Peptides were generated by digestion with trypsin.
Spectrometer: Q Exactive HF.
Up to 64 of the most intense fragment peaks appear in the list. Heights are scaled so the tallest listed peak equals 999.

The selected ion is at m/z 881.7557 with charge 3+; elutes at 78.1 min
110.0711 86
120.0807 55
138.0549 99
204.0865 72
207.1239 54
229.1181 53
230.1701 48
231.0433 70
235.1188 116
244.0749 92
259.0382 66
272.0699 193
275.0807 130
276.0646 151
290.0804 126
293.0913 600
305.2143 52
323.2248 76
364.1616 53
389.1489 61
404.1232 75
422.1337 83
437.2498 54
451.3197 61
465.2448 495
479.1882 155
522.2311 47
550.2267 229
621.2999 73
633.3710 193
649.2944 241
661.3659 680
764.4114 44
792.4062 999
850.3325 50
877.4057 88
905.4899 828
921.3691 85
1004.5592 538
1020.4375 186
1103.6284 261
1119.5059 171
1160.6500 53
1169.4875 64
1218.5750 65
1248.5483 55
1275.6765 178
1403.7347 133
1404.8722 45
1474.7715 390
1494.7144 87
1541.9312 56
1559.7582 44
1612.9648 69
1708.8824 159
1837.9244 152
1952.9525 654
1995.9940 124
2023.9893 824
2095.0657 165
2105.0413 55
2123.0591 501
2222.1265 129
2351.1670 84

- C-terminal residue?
  It is asparagine (N).

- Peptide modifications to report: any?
  Yes, the peptide has a TMTpro tag on the N-terminus, carbamidomethylation on C1 and carbamidomethylation on C20.

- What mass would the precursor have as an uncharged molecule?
  M = (m/z − 1.00728) × 3 = 2642.245 Da.

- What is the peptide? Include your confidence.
  [TMTpro]-C[Carbamidomethyl]PVMLVVGDQAPHEDAVVEC[Carbamidomethyl]N, 99%

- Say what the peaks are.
  Imm-H = 110.0711; internal PH-CO = 207.1239; internal VE = 229.1181; internal PH = 235.1188; internal EC[Carbamidomethyl]-H2O = 272.0699; y2-H2O = 275.0807; y2-NH3 = 276.0646; internal EC[Carbamidomethyl] = 290.0804; y2 = 293.0913; whole tag = 305.2143; internal PHE = 364.1616; internal VEC[Carbamidomethyl] = 389.1489; y3-H2O = 404.1232; y3 = 422.1337; a1 = 437.2498; b1 = 465.2448; internal PHED = 479.1882; internal PHEDA = 550.2267; a3 = 633.3710; internal PHEDAV = 649.2944; b3 = 661.3659; a4 = 764.4114; b4 = 792.4062; b5 = 905.4899; b6 = 1004.5592; b7 = 1103.6284; b8 = 1160.6500; y10 = 1169.4875; b9 = 1275.6765; b10 = 1403.7347; b11 = 1474.7715; b13 = 1708.8824; b14 = 1837.9244; b15 = 1952.9525; a16 = 1995.9940; b16 = 2023.9893; a17 = 2095.0657; b17-H2O = 2105.0413; b17 = 2123.0591; b18 = 2222.1265; b19 = 2351.1670

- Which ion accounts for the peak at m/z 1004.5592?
  m/z 1004.5592 corresponds to b6, i.e. the first 6 residues (CPVMLV), charge 1+.

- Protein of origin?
  Protein NDRG2 (Ndrg2, Q8VBU2), residues 255 to 275.

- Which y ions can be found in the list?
  y2, y3 and y10.